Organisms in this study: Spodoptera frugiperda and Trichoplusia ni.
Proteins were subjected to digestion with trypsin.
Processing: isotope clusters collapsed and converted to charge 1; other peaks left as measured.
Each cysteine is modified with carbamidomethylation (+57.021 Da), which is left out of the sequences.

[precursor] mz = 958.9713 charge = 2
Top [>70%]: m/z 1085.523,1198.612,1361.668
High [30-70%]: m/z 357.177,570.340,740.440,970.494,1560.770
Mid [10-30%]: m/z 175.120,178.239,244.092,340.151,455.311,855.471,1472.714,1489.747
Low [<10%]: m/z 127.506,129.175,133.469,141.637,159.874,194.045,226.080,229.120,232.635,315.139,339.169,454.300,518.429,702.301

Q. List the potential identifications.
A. QDLAQYIDDDGLPAVGAR
Confidence: confident
Other candidates: nothing close

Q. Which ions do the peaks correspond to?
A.
  175.12 y1
  570.34 y6
  740.44 y8
  855.47 y9
  970.49 y10
  1085.52 y11
  1198.61 y12
  1361.67 y13
  1489.75 y14
  1560.77 y15
  244.09 b2
  357.18 b3
  1472.71 y14-NH3
  226.08 b2-H2O
  339.17 b3-H2O
  340.15 b3-NH3
  702.30 b6-NH3
  229.12 internal DL

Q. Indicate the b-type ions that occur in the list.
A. b2 and b3.

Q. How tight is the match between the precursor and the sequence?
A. Using the theoretical m/z of 958.9711, one obtains an error of +0.2 ppm.

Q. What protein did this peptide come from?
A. DNA-directed RNA polymerase subunit beta (LOC113494851, A0A7E5VLE3, Trichoplusia ni), residues 797 to 814 (shared; other genes: 1).

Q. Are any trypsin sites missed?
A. None were missed.